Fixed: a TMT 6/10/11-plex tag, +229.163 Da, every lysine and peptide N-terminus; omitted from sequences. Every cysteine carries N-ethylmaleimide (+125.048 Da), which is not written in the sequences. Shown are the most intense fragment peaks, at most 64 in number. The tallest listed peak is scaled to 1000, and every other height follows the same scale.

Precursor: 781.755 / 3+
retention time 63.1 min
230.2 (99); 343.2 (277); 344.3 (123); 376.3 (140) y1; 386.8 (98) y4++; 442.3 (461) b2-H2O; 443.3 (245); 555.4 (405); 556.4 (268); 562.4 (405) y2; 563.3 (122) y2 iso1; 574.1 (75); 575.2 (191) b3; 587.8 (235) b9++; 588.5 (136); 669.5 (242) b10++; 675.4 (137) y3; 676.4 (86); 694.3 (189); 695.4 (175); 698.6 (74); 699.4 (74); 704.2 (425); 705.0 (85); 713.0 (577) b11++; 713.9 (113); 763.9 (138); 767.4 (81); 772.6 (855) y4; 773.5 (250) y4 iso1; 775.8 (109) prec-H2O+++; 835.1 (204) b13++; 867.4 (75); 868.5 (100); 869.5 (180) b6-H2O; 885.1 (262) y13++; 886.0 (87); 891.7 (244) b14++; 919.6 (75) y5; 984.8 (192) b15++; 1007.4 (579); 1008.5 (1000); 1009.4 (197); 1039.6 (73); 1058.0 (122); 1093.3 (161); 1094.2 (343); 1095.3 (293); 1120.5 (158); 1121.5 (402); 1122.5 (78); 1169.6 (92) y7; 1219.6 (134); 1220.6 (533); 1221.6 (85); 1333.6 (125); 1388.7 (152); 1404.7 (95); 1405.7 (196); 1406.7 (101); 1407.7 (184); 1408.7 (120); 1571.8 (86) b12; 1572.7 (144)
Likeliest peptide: ETDRGVSAEYSFPLWK [confident, 99%]
Mods: only the fixed ones; Molecular formula: C102[13C]8H165N23[15N]2O31; Bond coverage: 8 of 15; Source protein: Sorting and assembly machinery component 50 homolog (Samm50, Q8BGH2); Protein positions: 206-221

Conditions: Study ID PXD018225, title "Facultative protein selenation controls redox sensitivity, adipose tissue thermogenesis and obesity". Organism(s): Mus musculus. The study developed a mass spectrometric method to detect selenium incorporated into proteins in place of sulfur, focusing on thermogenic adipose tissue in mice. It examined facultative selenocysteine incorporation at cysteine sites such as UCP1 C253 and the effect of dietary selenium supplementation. The digestion used trypsin. Fragmentation was carried out by CID, with LTQ Orbitrap Velos as the instrument. MS2 resolution: low (0.5 m/z tolerance).